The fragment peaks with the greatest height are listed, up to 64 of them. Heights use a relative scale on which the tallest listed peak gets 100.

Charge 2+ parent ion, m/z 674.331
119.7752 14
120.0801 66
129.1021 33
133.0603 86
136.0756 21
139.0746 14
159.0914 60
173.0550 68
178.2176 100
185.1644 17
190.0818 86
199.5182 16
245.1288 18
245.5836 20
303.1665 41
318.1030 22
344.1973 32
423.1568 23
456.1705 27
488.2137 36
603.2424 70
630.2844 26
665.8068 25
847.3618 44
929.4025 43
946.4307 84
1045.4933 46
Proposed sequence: DPENFPFVVLGN
Chance of being right: 0.99
Mods: none | Molecular formula: C63H90N14O19 | Explained intensity: 66% | Neutral mass: 1346.647 Da | Cleavage: one end was not made by the enzyme | Order taken from the database: D1-N4, P6-F7
Assignments: 120.0801 imm. F, 133.0603 y1, 173.0550 y2-NH3, 190.0818 y2, 245.1288 int. FP, 303.1665 y3, 344.1973 int. PFV, 456.1705 b4, 488.2137 int. PENF, 603.2424 b5, 847.3618 b7, 929.4025 b8-NH3, 946.4307 b8, 1045.4933 b9

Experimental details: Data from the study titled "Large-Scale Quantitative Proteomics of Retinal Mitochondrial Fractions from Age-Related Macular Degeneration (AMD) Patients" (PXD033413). Sample organism: Homo sapiens. Experimental condition: material: retinal pigment epithelium, organelle-enriched fraction; clinical group: no AMD (Minnesota Grading System stage 1). The protease here was trypsin. The mass spectrometer was Orbitrap Fusion Lumos.